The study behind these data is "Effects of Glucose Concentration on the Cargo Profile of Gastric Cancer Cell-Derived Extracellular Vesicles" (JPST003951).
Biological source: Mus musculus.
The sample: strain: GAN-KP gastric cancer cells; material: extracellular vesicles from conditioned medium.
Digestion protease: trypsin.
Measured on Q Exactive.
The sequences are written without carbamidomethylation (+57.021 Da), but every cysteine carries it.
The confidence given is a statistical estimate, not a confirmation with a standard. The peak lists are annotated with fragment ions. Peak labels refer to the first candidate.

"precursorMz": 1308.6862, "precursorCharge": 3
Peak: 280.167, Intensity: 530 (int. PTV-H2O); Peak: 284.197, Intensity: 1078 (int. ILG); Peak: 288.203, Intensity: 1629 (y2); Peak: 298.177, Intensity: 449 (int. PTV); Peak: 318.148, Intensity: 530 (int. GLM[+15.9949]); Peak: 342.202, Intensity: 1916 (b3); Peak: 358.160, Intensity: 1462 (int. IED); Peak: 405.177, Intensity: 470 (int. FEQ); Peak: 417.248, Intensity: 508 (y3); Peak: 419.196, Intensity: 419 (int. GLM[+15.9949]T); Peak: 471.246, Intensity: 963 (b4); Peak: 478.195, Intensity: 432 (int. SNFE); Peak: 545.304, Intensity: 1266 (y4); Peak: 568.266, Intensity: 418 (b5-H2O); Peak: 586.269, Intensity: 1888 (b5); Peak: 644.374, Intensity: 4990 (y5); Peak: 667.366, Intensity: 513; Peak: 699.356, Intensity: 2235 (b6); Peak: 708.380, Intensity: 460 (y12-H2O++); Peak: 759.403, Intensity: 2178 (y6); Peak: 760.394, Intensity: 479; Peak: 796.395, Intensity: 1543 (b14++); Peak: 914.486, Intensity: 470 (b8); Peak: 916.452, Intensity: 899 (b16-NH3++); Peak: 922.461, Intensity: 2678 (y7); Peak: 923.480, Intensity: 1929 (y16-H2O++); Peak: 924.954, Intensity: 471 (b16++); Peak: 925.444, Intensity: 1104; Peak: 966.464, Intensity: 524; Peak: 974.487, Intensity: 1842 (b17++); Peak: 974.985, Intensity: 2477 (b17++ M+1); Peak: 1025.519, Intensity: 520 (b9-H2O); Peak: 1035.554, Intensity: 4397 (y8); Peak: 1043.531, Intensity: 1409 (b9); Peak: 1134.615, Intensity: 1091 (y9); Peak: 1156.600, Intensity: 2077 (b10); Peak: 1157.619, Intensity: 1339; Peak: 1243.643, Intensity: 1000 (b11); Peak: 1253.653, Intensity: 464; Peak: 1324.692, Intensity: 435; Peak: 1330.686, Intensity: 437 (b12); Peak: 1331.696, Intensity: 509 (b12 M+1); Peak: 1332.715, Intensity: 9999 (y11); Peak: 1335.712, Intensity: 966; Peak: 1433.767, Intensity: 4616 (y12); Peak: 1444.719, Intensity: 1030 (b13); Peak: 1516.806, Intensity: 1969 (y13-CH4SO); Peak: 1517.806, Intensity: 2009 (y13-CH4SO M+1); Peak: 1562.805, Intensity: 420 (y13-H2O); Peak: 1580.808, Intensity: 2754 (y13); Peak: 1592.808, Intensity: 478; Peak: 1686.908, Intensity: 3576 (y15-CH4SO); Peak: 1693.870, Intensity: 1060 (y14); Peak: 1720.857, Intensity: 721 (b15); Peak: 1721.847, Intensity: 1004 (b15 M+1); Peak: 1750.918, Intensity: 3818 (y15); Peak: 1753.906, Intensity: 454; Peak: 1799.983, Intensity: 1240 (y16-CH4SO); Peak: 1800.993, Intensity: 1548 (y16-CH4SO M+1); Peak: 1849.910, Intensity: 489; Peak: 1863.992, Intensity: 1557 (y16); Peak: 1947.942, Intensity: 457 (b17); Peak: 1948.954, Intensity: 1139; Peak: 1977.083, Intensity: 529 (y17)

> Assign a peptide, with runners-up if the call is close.
DLIEDLKSELSSNFEQVILGLM[+15.9949]TPTVLYDVQELR
Estimated confidence: 99%
Close rivals: none close

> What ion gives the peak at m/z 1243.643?
The peak at m/z 1243.643 is b11: the first 11 residues (DLIEDLKSELS), charge 1+.

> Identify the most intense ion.
That peak, m/z 1332.715, is y11: the last 11 residues (PTVLYDVQELR), charge 1+.